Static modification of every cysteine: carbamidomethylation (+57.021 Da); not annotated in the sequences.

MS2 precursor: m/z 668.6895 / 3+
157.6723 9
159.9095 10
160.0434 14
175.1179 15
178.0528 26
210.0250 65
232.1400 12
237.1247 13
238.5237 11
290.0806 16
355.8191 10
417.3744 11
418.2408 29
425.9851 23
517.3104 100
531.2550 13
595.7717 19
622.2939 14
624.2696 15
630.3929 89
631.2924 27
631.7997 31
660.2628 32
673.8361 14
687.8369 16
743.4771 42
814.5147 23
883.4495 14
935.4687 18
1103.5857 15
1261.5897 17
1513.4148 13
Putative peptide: N[Deamidated]GKRETLTCEALLVSVGR, probability 90%
Modifications: deamidation on N1 | Elemental formula: C83H146N26O29S | Precursor error: -0.2 ppm | Intensity explained: 62% | Cleavages seen: 9 of 17 | Order not fixed by the main ion series: N1-T8, S15-V16
Ion assignments:
157.6723 9 none
159.9095 10 none
160.0434 14 none
175.1179 15 y1
178.0528 26 none
210.0250 65 none
232.1400 12 y2
237.1247 13 none
238.5237 11 none
290.0806 16 int. CE
355.8191 10 none
417.3744 11 none
418.2408 29 y4
425.9851 23 none
517.3104 100 y5
531.2550 13 b9(2+)
595.7717 19 b10(2+)
622.2939 14 b11-18(2+)
624.2696 15 none
630.3929 89 y6
631.2924 27 b11(2+)
631.7997 31 b11(2+)+i
660.2628 32 none
673.8361 14 none
687.8369 16 b12(2+)
743.4771 42 y7
814.5147 23 y8
883.4495 14 none
935.4687 18 none
1103.5857 15 y10
1261.5897 17 b11
1513.4148 13 none

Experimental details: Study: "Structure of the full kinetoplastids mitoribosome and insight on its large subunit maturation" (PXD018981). The study covers Leishmania tarentolae and Trypanosoma cruzi cruzi. Proteins were digested with trypsin. The mass spectrometer was Q Exactive.